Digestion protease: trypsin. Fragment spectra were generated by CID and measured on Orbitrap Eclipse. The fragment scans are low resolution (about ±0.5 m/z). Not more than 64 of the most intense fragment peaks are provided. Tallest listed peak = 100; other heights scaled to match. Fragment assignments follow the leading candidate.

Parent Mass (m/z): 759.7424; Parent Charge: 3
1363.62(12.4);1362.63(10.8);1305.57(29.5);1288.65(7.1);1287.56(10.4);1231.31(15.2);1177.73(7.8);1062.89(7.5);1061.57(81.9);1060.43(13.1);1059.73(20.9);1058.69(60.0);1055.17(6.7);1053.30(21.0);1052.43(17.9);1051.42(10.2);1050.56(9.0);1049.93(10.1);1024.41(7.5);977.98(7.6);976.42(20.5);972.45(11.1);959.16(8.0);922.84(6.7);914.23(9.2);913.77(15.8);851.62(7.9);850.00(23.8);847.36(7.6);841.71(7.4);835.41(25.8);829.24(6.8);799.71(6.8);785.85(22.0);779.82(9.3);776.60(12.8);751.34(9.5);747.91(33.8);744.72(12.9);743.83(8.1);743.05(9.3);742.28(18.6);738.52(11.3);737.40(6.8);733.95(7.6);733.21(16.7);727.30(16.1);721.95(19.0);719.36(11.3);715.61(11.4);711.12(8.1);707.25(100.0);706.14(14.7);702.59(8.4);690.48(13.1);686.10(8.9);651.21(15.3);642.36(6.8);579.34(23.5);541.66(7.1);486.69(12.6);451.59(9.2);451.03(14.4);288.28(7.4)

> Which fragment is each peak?
- y2 +QK[TMTpro], 579.34
- y3 +Q, 707.25
- y4 +Q, 835.41
- y5 +H, 972.45
- y5++, 486.69
- y8++ +NSQ, 651.21
- y10++ +AE, 751.34
- y12++ +AE, 851.62
- b6, 847.36
- b7 +E, 976.42
- b10 +NSQ, 1305.57
- b11++ +H, 721.95
- b12++ +Q, 785.85
- b13++ +Q, 850.00
- b14++ +Q, 913.77
- y8-H2O++, 642.36
- y10-H2O++, 742.28
- b10-H2O, 1287.56
- b10-H2O isotope, 1288.65

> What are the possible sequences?
[TMTpro]-SLAAEAENSQHQQQK[TMTpro]
Reliability: almost certain, 99%

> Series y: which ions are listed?
y2, y3, y4, y5, y8, y10 and y12.